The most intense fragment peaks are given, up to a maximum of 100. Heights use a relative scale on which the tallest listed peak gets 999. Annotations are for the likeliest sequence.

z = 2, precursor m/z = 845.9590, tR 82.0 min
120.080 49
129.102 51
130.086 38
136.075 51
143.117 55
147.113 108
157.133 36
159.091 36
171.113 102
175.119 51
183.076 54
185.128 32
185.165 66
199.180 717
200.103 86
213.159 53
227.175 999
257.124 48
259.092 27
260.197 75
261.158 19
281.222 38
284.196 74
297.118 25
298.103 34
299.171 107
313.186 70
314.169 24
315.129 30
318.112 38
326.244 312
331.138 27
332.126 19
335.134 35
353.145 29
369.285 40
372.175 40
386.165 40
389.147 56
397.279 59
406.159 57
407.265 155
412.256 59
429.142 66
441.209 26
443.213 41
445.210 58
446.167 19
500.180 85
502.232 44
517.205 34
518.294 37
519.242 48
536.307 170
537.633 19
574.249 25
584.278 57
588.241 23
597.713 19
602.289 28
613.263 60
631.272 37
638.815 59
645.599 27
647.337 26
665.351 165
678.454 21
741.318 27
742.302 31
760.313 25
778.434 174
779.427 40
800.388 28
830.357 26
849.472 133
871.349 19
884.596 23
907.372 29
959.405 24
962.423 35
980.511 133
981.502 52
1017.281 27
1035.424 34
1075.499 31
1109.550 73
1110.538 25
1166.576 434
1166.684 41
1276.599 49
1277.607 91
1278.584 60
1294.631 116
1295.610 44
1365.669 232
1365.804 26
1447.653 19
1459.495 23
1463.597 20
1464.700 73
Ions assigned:
y1: 147.11
y2: 260.20
y3: 407.27
y4: 536.31
y5: 665.35
y6: 778.43
y7: 849.47
y8: 980.51
y9: 1109.55
y10: 1166.58
y11: 1294.63
y12: 1365.67
b2: 227.18
b3: 326.24
b4: 397.28
y1-H2O: 129.10
y1-NH3: 130.09
y4-H2O: 518.29
y5-H2O: 647.34
y11-NH3: 1277.61
y11-H2O 2+: 638.82
a2: 199.18
a4: 369.29
internal VA-CO: 143.12
internal AL-CO: 157.13
internal VA: 171.11
internal AL: 185.13
internal LV-CO: 185.17
internal AQ: 200.10
internal LV: 213.16
internal AQG: 257.12
internal EE: 259.09
internal FL: 261.16
internal LVA: 284.20
internal QGE-H2O: 297.12
internal VAQ: 299.17
internal ALE: 314.17
internal QGE: 315.13
internal GEM: 318.11
internal EMA: 332.13
internal LEE: 372.18
internal AQGE: 386.17
internal GEMA: 389.15
internal EEF: 406.16
internal LVAQ: 412.26
internal ALEE: 443.21
internal EMAL: 445.21
internal QGEM: 446.17
internal LEEF: 519.24
immonium F: 120.08
Peptide candidates:
1. LLVAQGEMALEEFLK (very high, 99%)
Elemental formula: C77H127N17O23S
Mass error: +1.4 ppm

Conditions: The origin of the sample is Homo sapiens. Sample conditions: clinical group: histologically normal; time: adult; material: B cells; extract: basic reversed-phase peptide fractionation; method: basic reversed-phase fractionation, LTQ Orbitrap Elite; fraction: 24. Fragmentation type: HCD.